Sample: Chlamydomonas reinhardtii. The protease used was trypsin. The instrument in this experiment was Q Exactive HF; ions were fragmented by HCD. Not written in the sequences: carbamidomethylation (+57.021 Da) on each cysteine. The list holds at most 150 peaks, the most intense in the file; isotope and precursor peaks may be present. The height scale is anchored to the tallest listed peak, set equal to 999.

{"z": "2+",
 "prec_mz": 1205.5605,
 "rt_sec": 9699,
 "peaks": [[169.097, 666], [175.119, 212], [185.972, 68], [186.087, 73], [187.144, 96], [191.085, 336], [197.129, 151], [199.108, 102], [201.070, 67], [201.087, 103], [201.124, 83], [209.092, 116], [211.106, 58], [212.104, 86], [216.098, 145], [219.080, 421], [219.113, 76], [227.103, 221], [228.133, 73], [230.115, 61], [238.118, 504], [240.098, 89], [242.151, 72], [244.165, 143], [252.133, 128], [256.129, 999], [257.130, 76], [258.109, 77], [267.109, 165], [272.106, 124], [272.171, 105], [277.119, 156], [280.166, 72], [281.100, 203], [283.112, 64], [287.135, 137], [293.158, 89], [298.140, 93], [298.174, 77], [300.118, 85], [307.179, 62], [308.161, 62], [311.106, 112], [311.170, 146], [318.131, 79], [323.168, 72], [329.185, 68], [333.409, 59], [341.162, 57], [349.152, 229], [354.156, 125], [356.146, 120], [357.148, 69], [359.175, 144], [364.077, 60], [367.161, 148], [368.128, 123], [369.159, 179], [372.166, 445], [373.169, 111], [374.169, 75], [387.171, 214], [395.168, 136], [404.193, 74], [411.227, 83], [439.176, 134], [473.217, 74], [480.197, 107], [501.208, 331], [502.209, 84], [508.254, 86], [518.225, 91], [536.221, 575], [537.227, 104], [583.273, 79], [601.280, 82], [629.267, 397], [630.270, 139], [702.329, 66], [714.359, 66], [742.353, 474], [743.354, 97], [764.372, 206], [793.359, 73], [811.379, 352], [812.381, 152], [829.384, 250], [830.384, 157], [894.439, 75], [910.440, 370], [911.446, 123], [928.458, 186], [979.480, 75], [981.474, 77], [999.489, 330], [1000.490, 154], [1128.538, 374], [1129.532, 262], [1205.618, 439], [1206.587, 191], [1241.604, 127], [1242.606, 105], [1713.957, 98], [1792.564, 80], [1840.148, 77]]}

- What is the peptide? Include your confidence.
  AYHEQLSVAEITNAAFEPASMM
Posterior probability: 99%

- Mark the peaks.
    281.100 y(2)
  368.128 y(3)
  439.176 y(4)
  536.221 y(5)
  372.166 b(3)
  501.208 b(4)
  629.267 b(5)
  742.353 b(6)
  829.384 b(7)
  928.458 b(8)
  999.489 b(9)
  1128.538 b(10)
  1241.604 b(11)
  764.372 b(14)++
  354.156 b(3)-H2O
  811.379 b(7)-H2O
  910.440 b(8)-H2O
  981.474 b(9)-H2O
  473.217 a(4)
  714.359 a(6)
  238.118 PAS-H2O internal
  256.129 PAS internal
  287.135 TNA internal
  298.140 EPA internal
  311.170 QLS-H2O internal
  329.185 QLS internal
  374.169 FEP internal
  387.171 PASM internal
  395.168 HEQ internal
  404.193 NAAF internal
  508.254 HEQL internal
  257.130 PAS internal isotope
  373.169 b(3) isotope
  502.209 b(4) isotope
  537.227 y(5) isotope
  630.270 b(5) isotope
  743.354 b(6) isotope
  812.381 b(7)-H2O isotope
  830.384 b(7) isotope
  911.446 b(8)-H2O isotope
  1000.490 b(9) isotope
  1129.532 b(10) isotope
  1242.606 b(11) isotope